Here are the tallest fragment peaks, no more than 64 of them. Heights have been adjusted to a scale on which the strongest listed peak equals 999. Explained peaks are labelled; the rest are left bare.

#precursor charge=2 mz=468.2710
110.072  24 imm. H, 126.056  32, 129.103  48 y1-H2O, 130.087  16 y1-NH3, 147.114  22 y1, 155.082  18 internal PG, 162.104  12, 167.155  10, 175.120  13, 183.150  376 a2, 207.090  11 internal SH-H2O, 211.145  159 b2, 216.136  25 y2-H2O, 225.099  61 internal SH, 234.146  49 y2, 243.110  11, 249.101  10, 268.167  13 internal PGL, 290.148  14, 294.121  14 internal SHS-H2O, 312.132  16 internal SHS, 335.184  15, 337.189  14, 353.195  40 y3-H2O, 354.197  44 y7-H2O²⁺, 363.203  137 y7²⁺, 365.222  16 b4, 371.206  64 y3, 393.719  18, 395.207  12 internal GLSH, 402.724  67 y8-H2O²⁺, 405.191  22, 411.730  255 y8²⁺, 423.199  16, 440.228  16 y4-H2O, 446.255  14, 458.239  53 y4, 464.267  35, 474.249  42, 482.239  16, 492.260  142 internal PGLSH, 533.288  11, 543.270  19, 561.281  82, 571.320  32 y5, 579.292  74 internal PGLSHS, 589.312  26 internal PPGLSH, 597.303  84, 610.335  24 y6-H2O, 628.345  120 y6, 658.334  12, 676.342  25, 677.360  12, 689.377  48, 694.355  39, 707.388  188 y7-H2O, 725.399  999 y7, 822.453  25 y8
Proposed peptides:
1. LPPGLSHSK (prob. 99%)
PTMs: none
Calculated mass: 934.5236 Da
Intensity explained: 84%
Protein match: Zinc finger imprinted 2 (ZIM2, Q9NZV7)
Residues: 440-448
Protein's organism: Homo sapiens
Observed mass: 934.527 Da
Residues whose order the peaks leave open: none

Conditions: The sample material stems from Homo sapiens. Acquired with HCD fragmentation.